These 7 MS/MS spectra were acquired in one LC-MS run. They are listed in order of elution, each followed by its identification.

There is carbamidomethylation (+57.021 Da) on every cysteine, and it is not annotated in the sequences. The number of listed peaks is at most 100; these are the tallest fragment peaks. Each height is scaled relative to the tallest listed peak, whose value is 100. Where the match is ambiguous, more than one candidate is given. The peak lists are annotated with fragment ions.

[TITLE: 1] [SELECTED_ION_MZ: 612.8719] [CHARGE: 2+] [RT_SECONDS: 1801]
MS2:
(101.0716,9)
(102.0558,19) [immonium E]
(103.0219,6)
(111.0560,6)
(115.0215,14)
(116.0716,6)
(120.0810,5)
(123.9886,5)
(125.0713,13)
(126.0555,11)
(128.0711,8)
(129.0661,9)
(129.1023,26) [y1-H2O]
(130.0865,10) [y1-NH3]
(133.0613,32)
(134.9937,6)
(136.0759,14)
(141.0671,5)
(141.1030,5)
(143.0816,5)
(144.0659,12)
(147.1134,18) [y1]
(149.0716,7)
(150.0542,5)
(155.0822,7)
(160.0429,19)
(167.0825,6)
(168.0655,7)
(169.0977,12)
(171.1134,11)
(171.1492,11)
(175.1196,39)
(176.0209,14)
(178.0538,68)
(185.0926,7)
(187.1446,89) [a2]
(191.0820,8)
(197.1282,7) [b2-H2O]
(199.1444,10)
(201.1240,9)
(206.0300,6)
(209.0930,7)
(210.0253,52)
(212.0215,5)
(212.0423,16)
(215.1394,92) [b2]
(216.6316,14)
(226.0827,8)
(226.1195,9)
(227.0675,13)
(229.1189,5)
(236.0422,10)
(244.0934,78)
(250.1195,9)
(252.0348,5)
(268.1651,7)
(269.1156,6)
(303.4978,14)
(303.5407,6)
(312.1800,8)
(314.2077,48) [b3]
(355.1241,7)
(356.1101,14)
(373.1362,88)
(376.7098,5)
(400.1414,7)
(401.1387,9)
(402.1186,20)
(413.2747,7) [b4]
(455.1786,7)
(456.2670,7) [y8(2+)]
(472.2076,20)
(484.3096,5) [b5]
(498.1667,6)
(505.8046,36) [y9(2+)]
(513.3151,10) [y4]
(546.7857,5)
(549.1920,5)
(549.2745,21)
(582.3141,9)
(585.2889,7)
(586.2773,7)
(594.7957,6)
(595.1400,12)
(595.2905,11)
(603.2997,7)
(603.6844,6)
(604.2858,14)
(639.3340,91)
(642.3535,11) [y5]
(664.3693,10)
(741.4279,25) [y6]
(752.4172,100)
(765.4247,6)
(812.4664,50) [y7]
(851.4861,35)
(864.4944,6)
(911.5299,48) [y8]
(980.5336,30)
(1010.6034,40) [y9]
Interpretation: TIVVAVETHKK [very strong]
Precursor error: +4.5 ppm; Bond coverage: 7 of 10; Residues the ladder does not order: T1-I2, T8-K10

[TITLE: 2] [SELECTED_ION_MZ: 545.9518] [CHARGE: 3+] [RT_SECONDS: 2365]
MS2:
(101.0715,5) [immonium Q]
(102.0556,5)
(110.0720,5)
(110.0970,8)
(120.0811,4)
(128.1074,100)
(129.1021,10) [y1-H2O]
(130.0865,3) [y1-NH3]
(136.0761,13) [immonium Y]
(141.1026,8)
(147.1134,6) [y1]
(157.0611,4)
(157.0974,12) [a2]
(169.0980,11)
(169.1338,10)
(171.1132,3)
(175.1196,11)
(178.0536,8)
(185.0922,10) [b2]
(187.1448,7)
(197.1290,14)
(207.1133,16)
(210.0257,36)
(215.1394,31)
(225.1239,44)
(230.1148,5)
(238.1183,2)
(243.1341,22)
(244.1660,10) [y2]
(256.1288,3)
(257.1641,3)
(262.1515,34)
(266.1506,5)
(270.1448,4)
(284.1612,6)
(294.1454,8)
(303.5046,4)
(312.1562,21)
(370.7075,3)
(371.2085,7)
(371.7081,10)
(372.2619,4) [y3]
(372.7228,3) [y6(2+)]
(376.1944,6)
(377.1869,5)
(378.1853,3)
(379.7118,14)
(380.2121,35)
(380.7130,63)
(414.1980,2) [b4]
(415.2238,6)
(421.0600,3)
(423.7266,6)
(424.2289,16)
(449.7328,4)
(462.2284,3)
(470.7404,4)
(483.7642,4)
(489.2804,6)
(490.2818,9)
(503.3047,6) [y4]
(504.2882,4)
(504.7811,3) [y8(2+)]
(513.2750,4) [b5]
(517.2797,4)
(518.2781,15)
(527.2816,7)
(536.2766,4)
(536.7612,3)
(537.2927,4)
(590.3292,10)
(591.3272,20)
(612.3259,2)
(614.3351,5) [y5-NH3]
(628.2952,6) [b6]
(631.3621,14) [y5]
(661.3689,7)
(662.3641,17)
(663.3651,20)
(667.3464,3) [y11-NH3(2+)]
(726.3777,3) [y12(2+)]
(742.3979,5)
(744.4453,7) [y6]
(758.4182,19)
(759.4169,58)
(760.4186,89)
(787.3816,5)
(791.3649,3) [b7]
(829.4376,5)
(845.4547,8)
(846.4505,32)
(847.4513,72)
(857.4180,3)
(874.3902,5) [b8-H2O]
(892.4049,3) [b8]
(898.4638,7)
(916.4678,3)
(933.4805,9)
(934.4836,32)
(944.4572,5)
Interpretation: SPTQVDYTIQMKPK [strong]
Precursor error: -0.1 ppm; Bond coverage: 11 of 13; Residues the ladder does not order: S1-P2, T3-Q4

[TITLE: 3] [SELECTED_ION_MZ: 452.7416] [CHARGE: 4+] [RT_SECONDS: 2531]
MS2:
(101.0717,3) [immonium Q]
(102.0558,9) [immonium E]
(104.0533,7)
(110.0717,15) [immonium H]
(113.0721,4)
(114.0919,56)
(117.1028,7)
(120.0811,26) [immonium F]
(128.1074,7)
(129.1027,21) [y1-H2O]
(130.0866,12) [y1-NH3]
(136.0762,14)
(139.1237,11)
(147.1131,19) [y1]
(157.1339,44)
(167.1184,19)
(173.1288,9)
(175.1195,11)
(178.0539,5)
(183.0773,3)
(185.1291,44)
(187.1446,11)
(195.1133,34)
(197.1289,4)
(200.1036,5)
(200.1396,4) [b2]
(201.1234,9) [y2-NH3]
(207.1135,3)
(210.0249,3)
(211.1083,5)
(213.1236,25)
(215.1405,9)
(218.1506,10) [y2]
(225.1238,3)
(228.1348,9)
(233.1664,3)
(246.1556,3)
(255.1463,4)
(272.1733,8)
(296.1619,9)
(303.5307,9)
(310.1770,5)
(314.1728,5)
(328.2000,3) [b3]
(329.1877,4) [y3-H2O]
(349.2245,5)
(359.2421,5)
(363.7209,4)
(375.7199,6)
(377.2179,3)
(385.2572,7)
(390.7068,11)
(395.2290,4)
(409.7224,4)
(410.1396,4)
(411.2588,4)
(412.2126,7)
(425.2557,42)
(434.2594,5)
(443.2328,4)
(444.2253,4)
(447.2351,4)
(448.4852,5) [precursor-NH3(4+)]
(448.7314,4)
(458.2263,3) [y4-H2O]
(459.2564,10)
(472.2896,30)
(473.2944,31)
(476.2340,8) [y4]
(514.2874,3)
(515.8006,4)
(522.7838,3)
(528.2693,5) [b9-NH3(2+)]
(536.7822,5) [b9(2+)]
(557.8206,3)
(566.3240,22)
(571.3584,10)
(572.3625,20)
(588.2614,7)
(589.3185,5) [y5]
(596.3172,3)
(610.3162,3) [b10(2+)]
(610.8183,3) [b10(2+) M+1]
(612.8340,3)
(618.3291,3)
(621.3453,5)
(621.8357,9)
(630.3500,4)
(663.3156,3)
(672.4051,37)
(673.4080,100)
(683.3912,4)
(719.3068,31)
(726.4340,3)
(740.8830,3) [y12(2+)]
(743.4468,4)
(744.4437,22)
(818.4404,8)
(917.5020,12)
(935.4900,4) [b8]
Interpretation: KAQLDEHLHFLEEAK [strong]
Precursor error: +6.0 ppm; Bond coverage: 8 of 14; Residues the ladder does not order: K1-A2, L4-L8

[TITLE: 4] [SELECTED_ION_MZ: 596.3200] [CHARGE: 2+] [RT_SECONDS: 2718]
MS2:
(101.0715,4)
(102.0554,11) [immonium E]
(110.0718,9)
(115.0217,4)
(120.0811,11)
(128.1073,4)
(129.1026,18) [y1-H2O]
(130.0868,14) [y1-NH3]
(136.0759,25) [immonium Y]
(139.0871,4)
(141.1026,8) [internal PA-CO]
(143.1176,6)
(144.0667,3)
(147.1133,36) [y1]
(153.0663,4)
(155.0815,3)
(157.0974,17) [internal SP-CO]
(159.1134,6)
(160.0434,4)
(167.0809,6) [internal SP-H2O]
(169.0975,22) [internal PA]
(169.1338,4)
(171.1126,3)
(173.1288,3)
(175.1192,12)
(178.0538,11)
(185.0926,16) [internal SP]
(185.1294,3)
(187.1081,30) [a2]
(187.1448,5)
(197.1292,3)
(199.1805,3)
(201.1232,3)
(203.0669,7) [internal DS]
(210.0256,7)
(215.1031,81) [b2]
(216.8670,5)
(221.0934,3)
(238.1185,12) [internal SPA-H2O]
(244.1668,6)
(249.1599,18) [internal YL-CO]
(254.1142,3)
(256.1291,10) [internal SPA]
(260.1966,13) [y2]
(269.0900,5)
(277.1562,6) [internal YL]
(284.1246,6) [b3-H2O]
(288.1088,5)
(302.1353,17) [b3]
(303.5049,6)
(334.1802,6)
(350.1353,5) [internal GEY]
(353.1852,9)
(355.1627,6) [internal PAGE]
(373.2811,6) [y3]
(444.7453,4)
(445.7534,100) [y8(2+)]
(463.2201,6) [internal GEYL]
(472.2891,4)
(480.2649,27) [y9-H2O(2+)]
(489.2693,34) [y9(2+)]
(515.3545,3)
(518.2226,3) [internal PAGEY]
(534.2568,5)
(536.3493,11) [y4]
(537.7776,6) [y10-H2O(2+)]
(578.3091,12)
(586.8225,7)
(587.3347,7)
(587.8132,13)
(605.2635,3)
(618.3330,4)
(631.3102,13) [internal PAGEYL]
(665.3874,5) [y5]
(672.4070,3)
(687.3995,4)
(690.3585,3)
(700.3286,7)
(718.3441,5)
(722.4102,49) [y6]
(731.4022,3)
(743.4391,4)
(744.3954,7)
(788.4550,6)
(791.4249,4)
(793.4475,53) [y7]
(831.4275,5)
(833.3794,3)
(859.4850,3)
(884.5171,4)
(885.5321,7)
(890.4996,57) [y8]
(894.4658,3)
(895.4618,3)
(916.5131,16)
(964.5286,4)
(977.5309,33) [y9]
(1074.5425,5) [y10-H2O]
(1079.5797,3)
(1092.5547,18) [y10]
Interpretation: VDSPAGEYLIK [very strong]
Precursor error: +6.0 ppm; Bond coverage: 10 of 10; Residues the ladder does not order: none

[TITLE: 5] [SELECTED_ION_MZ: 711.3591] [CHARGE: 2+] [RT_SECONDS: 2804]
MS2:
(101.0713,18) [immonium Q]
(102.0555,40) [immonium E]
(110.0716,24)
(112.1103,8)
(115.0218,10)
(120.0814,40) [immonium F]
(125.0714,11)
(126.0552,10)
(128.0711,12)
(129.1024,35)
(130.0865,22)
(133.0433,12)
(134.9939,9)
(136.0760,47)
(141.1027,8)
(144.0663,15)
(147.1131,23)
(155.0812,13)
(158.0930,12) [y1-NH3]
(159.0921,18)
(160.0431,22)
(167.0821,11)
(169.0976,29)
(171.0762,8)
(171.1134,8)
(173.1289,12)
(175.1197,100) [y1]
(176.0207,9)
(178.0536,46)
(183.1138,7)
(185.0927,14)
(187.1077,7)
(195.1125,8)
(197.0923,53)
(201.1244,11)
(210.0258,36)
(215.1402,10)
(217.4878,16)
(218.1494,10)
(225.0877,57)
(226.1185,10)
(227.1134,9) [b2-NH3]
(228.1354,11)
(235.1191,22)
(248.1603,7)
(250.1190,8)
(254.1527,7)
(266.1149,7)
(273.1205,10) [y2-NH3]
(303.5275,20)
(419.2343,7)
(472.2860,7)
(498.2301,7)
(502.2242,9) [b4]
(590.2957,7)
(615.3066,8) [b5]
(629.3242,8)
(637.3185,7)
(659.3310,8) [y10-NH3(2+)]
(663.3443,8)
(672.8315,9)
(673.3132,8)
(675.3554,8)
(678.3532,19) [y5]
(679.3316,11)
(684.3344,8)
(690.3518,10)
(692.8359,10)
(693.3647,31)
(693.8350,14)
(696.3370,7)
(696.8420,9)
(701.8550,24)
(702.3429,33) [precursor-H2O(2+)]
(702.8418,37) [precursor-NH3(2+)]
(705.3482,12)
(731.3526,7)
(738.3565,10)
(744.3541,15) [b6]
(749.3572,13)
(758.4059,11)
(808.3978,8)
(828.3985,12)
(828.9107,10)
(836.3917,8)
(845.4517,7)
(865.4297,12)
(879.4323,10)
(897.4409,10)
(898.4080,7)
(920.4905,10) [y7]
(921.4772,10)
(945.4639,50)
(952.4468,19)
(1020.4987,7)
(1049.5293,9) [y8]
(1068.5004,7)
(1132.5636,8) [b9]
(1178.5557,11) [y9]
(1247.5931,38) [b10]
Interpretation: SREEIEQFLDR [very strong]
Precursor error: +6.3 ppm; Bond coverage: 7 of 10; Residues the ladder does not order: S1-R2, Q7-L9

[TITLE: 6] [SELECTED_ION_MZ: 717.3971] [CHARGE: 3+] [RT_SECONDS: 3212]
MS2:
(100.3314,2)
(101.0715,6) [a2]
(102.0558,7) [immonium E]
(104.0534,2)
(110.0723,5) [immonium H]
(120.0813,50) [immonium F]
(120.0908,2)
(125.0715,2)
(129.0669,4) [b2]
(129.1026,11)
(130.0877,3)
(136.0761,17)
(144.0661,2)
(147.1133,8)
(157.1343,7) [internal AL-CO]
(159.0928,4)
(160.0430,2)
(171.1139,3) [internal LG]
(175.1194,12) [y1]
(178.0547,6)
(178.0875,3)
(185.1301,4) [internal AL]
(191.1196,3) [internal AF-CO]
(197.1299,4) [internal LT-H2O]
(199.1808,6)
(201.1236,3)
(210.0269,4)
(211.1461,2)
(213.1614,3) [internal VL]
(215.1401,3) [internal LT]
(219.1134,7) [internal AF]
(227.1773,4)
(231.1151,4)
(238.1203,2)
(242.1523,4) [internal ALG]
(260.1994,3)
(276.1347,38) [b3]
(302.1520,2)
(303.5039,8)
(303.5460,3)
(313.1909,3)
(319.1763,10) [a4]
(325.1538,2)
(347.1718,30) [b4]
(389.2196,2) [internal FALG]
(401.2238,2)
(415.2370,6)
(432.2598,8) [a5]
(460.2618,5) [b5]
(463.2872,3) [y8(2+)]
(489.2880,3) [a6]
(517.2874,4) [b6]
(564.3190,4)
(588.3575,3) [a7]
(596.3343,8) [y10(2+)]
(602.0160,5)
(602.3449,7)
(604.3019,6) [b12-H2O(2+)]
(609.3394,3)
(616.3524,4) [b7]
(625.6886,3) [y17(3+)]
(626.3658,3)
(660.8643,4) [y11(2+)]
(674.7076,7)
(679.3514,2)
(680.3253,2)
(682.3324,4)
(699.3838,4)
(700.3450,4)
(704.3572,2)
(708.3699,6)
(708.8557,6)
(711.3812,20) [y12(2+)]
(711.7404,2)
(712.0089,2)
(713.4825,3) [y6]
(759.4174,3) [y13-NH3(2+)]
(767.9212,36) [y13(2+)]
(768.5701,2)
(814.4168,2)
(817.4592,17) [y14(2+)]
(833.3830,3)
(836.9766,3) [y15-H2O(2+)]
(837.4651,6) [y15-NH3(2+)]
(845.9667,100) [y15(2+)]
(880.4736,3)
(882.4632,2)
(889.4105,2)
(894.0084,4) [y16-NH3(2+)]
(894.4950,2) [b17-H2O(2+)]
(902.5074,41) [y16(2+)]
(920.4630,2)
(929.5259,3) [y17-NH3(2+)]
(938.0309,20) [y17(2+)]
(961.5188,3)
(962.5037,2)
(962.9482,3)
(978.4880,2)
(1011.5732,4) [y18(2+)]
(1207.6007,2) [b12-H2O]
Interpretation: GAFALGVLTEHEPDRLVAVR [very strong]
Precursor error: +2.4 ppm; Bond coverage: 12 of 19; Residues the ladder does not order: G1-A2, H11-E12, P13-D14, R15-V19

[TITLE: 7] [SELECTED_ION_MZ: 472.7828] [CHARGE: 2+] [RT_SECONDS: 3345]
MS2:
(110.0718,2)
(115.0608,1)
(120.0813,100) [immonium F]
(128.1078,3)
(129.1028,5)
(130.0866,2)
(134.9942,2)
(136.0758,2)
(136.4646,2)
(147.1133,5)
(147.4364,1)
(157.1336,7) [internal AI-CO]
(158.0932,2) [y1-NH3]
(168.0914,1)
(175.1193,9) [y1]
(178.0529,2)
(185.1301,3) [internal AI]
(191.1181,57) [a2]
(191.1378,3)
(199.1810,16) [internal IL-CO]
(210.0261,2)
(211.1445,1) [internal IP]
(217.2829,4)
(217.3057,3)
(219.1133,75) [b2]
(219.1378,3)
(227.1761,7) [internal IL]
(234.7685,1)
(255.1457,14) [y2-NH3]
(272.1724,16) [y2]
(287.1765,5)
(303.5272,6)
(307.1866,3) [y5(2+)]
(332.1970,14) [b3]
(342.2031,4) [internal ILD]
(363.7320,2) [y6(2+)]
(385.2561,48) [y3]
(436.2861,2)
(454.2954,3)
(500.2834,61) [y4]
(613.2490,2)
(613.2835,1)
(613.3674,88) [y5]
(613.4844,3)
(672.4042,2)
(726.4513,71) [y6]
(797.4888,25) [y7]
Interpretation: FAILDIPR [very strong]
Precursor error: +2.1 ppm; Bond coverage: 7 of 7; Residues the ladder does not order: none

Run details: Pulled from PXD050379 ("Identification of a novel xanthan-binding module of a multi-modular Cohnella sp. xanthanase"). The sample was obtained from Cohnella sp. A xanthan-degrading Cohnella sp. isolate from spoiled food thickener was grown on LB, glucose mineral medium or xanthan mineral medium. Culture supernatant secretomes (three biological replicates per medium) were compared by label-free proteomics to find xanthan-induced enzymes, leading to the xanthanase CspXan9 and its novel CBM66 xanthan-binding module. Culture supernatants in LDS buffer, short NuPAGE run, in-gel trypsin digestion; nanoLC C18 110 min gradient on Q Exactive HF-X, positive DDA HCD; MaxQuant LFQ. Recorded for this sample: strain: 56 VKM B-36720; genome: JAZDQE000000000; material: culture supernatant (secretome); extract: in-gel tryptic digest. Peptides were generated by digestion with trypsin. The peptide ions were fragmented by HCD.